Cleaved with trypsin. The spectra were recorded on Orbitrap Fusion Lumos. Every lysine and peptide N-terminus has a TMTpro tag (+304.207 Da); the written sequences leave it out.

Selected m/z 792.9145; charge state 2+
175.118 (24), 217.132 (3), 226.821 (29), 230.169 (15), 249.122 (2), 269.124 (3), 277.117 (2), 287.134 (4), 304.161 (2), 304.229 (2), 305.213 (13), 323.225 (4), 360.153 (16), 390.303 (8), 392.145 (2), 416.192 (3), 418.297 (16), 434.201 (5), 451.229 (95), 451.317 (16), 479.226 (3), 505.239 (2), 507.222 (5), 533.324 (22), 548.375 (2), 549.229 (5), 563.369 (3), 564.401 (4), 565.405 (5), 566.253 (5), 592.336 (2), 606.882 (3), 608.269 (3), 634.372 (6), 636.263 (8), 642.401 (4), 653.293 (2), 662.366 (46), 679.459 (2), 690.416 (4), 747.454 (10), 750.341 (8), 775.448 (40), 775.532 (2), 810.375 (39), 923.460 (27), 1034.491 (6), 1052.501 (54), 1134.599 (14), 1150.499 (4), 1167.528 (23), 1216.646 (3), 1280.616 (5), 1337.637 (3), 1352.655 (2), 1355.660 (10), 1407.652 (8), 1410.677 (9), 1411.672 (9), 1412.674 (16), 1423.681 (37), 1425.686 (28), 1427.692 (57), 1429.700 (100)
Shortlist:
- IDEIPFDFER (very high, 99%)
Elemental formula: C67[13C]7H110N14[15N]2O22 | Precursor error: -0.7 ppm | Neutral mass: 1583.814 Da | Order not shown by the fragments: P5-F6
Explained peaks: y3 (451.229); y8 (1052.501); b3 (662.366); b4 (775.448); y6 (810.375); y7 (923.460); y1 (175.118); y9 (1167.528); b2 (533.324); internal PFD (360.153); b1 (418.297); b7 (1134.599); intact tag (305.213); a4 (747.454); a1 (390.303); internal PFDFE (636.263); a3 (634.372); y8-H2O (1034.491); internal PFDF (507.222); y4-NH3 (549.229); y3-NH3 (434.201); y4 (566.253); y2-NH3 (287.134); y9-NH3 (1150.499); y2 (304.161); internal FE (277.117); internal FE-CO (249.122); internal DFE (392.145)